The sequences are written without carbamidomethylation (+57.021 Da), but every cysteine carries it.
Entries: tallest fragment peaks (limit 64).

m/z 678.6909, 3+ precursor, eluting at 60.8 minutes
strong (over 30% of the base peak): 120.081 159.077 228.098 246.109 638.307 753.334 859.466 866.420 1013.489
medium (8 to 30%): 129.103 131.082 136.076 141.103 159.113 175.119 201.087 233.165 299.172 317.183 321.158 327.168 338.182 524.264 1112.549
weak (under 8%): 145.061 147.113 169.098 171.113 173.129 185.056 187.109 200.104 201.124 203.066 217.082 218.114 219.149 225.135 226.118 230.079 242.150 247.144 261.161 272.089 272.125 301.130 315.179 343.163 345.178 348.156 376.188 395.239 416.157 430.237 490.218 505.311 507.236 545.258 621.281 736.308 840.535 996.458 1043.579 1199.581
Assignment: ASDSLFGLAEALPAADKTTR - 90%
Modifications: none | Chemical formula: C88H144N24O31 | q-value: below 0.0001
Fragment matches:
m/z 175.119: y1 +R
m/z 505.311: y4 +KTT
m/z 859.466: y8
m/z 430.237: y8^2
m/z 1043.579: y10 +AL
m/z 159.077: b2 +AS
m/z 131.082: a2
m/z 246.109: a3
m/z 242.150: int GLA
m/z 272.125: int AEA
m/z 120.081: immonium F
Likely also present: TGSVFLDNWYR, 2+, precursor 679.33. Ions: y2 338.182, b4 345.178, y3 524.264, y4 638.307, y5 753.334, y6 866.420, y7 1013.489, y8 1112.549, y9 1199.581

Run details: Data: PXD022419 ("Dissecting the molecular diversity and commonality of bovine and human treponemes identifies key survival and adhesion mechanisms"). The sample: material: cell pellet. The proteins were cleaved with trypsin. Spectra from Q Exactive.